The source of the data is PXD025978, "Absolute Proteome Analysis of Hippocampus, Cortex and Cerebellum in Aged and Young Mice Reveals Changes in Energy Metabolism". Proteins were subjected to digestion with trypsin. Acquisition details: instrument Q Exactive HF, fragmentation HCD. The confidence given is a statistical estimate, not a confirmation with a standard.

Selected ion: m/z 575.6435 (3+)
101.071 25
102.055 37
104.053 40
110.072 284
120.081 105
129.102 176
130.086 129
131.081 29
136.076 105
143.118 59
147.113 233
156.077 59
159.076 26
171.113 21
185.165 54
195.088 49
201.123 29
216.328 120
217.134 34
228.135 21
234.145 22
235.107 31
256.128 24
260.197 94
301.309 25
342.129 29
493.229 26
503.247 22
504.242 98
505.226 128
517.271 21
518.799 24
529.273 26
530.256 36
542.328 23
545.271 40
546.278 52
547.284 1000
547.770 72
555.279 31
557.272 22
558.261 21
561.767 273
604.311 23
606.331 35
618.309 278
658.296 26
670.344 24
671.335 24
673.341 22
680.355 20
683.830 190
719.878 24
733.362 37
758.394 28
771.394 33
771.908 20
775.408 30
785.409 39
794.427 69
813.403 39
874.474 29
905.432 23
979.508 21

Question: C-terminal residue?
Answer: Lysine, symbol K.

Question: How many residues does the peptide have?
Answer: It contains 15 residues.

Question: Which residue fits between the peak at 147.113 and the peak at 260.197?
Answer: The residue matching the gap of 113.084 is leucine or isoleucine (L/I), residue mass 113.084.

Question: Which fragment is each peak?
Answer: 101.07 = imm Q, 102.06 = imm E, 104.05 = imm M, 110.07 = imm H, 129.10 = y1-H2O, 130.09 = y1-NH3, 147.11 = y1, 195.09 = b2, 260.20 = y2, 505.23 = b9²⁺, 561.77 = b10²⁺, 618.31 = b11²⁺, 683.83 = b12²⁺, 733.36 = b13²⁺, 794.43 = y14²⁺

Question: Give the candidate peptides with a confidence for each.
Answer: HGAEDRTQNIIMVLK (prob. 0.99)

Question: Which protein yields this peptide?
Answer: Protein unc-13 homolog A (Unc13a, Q4KUS2), residues 623 to 637.

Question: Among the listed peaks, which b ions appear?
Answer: b2, b9, b10, b11, b12 and b13.

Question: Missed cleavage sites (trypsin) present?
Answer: 1, C-terminal to R6.

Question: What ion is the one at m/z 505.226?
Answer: The peak at m/z 505.226 is the ion b9²⁺, which here means the first 9 residues (HGAEDRTQN), charge 2+.